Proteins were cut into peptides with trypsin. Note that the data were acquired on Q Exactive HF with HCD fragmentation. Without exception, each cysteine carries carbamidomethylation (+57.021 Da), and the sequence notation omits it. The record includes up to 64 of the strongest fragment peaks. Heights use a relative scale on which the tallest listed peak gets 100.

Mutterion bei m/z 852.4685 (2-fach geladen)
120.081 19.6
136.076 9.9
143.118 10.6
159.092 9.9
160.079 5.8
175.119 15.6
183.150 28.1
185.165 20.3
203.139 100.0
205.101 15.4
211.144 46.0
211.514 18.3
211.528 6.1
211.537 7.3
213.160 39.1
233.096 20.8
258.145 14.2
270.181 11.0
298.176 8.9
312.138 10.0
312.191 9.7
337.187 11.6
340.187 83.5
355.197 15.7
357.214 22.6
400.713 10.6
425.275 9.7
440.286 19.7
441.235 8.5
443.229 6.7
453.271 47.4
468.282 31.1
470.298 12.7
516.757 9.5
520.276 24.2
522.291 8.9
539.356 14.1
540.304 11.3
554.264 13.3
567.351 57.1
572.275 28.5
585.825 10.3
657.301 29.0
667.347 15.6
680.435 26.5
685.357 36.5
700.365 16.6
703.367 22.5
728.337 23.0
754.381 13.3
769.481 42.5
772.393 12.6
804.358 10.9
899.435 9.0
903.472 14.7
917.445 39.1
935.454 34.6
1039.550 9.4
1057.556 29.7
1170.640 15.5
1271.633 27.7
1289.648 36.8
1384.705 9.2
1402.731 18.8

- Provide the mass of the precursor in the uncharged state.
  The neutral mass is 1702.922 Da, from (m/z − 1.00728) × 2.

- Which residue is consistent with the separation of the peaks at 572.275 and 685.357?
  The distance between the peaks is 113.082, which fits the residue mass of leucine or isoleucine (L/I), 113.084.

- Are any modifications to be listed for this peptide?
  Modifications to report: none.

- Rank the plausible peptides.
  MTPLELSYPLSGLVLA
P(correct): 0.99

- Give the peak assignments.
  203.139 y2
769.481 y8
233.096 b2
443.229 b4
572.275 b5
685.357 b6
772.393 b7
935.454 b8
1289.648 b12
1402.731 b13
312.138 b3-H2O
554.264 b5-H2O
667.347 b6-H2O
754.381 b7-H2O
917.445 b8-H2O
1271.633 b12-H2O
205.101 a2
258.145 internal-LSG
270.181 internal-GLV
298.176 internal-PLS
312.191 internal-TPL
340.187 internal-PLE
355.197 internal-PLSG
357.214 internal-SGLV
441.235 internal-TPLE
453.271 internal-PLEL
468.282 internal-PLSGL
540.304 internal-PLELS
567.351 internal-PLSGLV
703.367 internal-PLELSY
136.076 Imm-Y

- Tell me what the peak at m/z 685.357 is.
  m/z 685.357 is assigned as b6, that is, the first 6 residues (MTPLEL), charge 1+.

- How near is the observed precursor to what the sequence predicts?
  The m/z calculates to 852.4680, so the error is +0.5 ppm.

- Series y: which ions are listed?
  y2 and y8.